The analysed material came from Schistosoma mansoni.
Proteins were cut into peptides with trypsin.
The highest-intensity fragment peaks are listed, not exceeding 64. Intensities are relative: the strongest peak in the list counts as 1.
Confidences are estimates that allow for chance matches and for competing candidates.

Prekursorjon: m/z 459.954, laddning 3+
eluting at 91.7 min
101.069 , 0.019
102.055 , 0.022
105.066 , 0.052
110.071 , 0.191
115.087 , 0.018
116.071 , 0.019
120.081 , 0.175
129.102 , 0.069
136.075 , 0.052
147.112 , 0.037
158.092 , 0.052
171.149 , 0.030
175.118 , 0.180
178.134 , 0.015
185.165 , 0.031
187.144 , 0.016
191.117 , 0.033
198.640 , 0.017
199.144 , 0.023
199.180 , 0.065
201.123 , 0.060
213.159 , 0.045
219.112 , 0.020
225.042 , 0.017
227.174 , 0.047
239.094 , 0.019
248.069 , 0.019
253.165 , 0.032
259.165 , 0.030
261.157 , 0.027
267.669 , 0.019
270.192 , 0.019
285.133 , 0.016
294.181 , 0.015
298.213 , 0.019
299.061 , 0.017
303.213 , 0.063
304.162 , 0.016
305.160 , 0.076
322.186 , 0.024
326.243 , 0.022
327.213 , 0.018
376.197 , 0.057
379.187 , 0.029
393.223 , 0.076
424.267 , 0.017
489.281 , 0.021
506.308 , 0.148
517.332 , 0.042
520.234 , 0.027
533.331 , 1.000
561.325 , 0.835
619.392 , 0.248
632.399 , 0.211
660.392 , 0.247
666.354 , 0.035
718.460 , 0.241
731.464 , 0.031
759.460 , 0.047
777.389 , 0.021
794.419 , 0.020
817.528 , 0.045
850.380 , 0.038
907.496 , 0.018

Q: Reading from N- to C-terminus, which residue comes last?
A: The residue is arginine (R).

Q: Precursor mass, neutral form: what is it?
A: 1376.840 Da, obtained as 3 × (m/z − 1.00728).

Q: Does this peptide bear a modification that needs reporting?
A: Nope.

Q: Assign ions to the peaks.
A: y1 +R at 175.118, y2 +F at 322.186, y3 +A at 393.223, y4 +L at 506.308, y5 +L at 619.392, y6 +V at 718.460, y7 +V at 817.528, b2 +LR at 270.192, b3 +G at 327.213, b4 +P at 424.267, b5 +H at 561.325, b6 +V at 660.392, b7 +V at 759.460, y1-NH3 at 158.092, y2-NH3 at 305.160, y3-NH3 at 376.197, y4-NH3 at 489.281, b2-NH3 at 253.165, a5 at 533.331, a6 at 632.399, a7 at 731.464, VV-CO internal at 171.149, VL-CO internal at 185.165, AF-CO internal at 191.117, VV internal at 199.144, LL-CO internal at 199.180, VL internal at 213.159, AF internal at 219.112, LL internal at 227.174, LLA internal at 298.213, VLL internal at 326.243, H immonium at 110.071, F immonium at 120.081

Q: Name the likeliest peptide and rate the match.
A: LRGPHVVLLAFR
Match confidence: 99%

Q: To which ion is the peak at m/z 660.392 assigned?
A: Assignment for m/z 660.392: b6, i.e. the first 6 residues (LRGPHV), charge 1+.

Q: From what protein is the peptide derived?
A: 40S ribosomal protein S7 (G4VDK2), residues 93 to 104.

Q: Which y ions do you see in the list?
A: y1, y2, y3, y4, y5, y6 and y7.